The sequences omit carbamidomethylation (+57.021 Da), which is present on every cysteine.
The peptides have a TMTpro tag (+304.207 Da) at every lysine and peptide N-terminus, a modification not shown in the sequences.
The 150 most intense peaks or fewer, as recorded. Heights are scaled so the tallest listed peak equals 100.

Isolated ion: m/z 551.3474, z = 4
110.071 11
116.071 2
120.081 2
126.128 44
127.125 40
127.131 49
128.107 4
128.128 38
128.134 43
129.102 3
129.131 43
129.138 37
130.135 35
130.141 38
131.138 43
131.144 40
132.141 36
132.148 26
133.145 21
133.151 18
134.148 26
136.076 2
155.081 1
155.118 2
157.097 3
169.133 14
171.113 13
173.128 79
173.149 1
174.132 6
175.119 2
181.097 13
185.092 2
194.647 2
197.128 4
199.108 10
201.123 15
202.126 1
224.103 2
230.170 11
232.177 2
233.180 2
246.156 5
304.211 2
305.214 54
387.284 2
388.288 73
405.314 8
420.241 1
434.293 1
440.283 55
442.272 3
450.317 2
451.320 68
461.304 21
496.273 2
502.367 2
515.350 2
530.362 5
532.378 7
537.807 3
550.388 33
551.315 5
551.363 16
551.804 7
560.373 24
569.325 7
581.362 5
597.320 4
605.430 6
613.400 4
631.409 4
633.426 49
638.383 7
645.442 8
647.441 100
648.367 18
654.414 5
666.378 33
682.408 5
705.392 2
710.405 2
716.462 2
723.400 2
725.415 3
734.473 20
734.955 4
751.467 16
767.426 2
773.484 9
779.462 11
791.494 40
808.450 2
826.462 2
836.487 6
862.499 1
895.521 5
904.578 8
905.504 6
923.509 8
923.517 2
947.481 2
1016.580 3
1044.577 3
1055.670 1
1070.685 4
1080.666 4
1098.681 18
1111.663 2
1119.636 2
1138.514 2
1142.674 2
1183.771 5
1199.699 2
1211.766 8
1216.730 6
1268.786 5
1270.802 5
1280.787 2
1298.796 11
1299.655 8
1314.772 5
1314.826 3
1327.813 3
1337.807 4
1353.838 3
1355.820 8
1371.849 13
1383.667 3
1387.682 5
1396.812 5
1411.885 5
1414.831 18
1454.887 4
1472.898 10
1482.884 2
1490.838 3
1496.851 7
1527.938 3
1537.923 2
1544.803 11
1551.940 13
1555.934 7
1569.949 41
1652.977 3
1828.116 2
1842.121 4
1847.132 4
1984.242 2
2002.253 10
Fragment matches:
y(1) +K	451.320
y(3) +PV	647.441
y(4) +S	734.473
y(5) +G	791.494
y(6) +I	904.578
b(6)	1298.796
b(7) +I	1411.885
b(8)++ +G	734.955
b(9) +S	1555.934
b(10) +P	1652.977
y(1)-NH3	434.293
y(2)-H2O	532.378
y(4)-H2O	716.462
y(5)-H2O	773.484
b(6)-H2O	1280.787
b(9)-H2O	1537.923
a(6)	1270.802
a(9)	1527.938
int KPT-H2O	613.400
int KPT	631.409
imm. Y	136.076
tag ion	305.214
tag reporter	126.128
tag reporter	127.125
tag reporter	127.131
tag reporter	128.128
tag reporter	128.134
tag reporter	129.131
tag reporter	129.138
tag reporter	130.135
tag reporter	130.141
tag reporter	131.138
tag reporter	131.144
tag reporter	132.141
tag reporter	132.148
tag reporter	133.145
tag reporter	133.151
tag reporter	134.148
What it could be:
1) TVKPTYIGSPVK: 99%
Calculated mass: 2201.3605 Da | Protein match: MAP7 domain-containing protein 2 (Map7d2, D4A4L4) | Position in protein: 333-344 | Organism: Rattus norvegicus | Measured neutral mass: 2201.360 Da

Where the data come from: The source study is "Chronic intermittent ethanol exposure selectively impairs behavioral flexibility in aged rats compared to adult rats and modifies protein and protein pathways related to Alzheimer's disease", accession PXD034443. The sample was sourced from Rattus norvegicus. Sample conditions: material: hippocampus; time: young adult (8 weeks old at start); tmt mix: ethanol gavage and water gavage rats; fraction: 22. The proteins underwent trypsin digestion. Spectra from Q Exactive HF.